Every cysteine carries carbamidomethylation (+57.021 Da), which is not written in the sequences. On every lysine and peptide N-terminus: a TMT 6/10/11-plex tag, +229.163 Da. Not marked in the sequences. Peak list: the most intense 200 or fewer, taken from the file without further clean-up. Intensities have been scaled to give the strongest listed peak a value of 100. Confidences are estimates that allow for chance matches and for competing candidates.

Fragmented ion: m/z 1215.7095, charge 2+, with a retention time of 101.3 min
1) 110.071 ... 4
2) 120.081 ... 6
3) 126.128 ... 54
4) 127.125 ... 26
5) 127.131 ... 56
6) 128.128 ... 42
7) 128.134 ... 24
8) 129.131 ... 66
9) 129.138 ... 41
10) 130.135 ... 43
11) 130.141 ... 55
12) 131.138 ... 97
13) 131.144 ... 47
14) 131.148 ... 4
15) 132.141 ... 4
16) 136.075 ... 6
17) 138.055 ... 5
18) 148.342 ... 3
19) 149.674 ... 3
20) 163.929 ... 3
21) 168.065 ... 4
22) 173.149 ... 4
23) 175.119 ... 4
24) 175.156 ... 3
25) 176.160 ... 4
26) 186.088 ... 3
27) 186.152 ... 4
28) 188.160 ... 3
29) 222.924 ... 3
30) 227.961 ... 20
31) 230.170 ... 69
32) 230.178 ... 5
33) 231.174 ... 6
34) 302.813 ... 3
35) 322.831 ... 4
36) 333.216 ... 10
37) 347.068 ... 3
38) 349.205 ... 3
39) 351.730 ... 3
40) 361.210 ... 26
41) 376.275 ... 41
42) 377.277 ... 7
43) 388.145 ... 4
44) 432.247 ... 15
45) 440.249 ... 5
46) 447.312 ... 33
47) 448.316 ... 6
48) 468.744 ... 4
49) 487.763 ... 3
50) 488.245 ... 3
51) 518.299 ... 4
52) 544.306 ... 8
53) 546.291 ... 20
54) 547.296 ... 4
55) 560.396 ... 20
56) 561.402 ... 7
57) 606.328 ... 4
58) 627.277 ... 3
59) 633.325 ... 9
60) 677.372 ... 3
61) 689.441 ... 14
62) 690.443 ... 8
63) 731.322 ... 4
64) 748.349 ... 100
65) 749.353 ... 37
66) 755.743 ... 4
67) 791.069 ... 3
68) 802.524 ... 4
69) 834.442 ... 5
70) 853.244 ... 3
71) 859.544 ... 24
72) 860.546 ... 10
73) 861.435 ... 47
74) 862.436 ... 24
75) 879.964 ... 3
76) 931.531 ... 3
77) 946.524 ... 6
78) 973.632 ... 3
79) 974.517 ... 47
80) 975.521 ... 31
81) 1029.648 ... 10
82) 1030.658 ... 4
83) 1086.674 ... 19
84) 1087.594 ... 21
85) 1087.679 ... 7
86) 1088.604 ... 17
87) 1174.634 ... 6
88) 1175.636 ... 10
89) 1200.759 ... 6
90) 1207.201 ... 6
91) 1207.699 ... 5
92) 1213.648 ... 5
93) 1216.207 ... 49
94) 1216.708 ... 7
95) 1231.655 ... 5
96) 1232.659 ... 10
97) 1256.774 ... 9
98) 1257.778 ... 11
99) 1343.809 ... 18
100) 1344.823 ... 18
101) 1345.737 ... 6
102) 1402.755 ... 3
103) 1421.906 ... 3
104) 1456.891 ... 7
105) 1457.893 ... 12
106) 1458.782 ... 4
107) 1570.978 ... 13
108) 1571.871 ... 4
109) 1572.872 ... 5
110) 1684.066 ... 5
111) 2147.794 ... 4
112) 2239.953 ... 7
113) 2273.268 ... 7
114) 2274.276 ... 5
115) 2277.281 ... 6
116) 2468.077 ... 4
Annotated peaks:
  748.35 b5
  131.14 reporter
  230.17 tag ion
  129.13 reporter
  127.13 reporter
  130.14 reporter
  126.13 reporter
  131.14 reporter
  861.44 b6
  974.52 b7
  130.14 reporter
  128.13 reporter
  376.28 y1
  129.14 reporter
  749.35 b5 isotope
  447.31 y2
  975.52 b7 isotope
  361.21 b1
  127.13 reporter
  128.13 reporter
  859.54 y6
  862.44 b6 isotope
  1087.59 b8
  546.29 b3
  560.40 y3
  1086.67 y9
  1344.82 y12 isotope
  1343.81 y12
  1088.60 b8 isotope
  432.25 b2
  689.44 y4
  1457.89 y13 isotope
  1257.78 y11 isotope
  1029.65 y8
  860.55 y6 isotope
  333.22 a1
  1256.77 y11
  633.33 b4
  690.44 y4 isotope
  1087.68 y9 isotope
  1456.89 y13
  377.28 y1 isotope
  561.40 y3 isotope
  1174.63 b9
  1207.20 precursor-NH3(2+)
  448.32 y2 isotope
  946.52 a7
  231.17 tag ion isotope
  1207.70 precursor-NH3(2+) isotope
  1572.87 b14 isotope
  1213.65 b10-H2O
  1231.66 b10
  731.32 b5-NH3
  1571.87 b14
  131.15 reporter
  132.14 reporter isotope
  388.15 int ANSD
  1030.66 y8 isotope
  518.30 a3
  802.52 y5
  1458.78 b13
  547.30 b3 isotope
  186.09 int AN
Top candidate: MANSDILLSGLGGLGLEIAK (confidence 99%)
Modifications: only the fixed ones | Elemental formula: C102[13C]8H190N24[15N]2O32S | Precursor error: +3.1 ppm | Share of listed intensity explained: 82% | Protein: E1 ubiquitin-activating enzyme (Uba1, Q8T0L3) | Residues: 215-234 | Protein's organism: Drosophila melanogaster | Observed mass: 2429.404 Da | Stretches of unproven order: none

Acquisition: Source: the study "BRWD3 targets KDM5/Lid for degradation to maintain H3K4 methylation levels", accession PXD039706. In terms of species, the sample is from Drosophila melanogaster. Experimental condition: material: embryos; time: 18-24 h after egg laying; extract: anti-HA immunoprecipitation; mixed conditions: BRWD3-HA IP and Oregon-R control IP, 3 replicates each. Proteolysis: trypsin. Spectra from Orbitrap Fusion, fragmentation method HCD.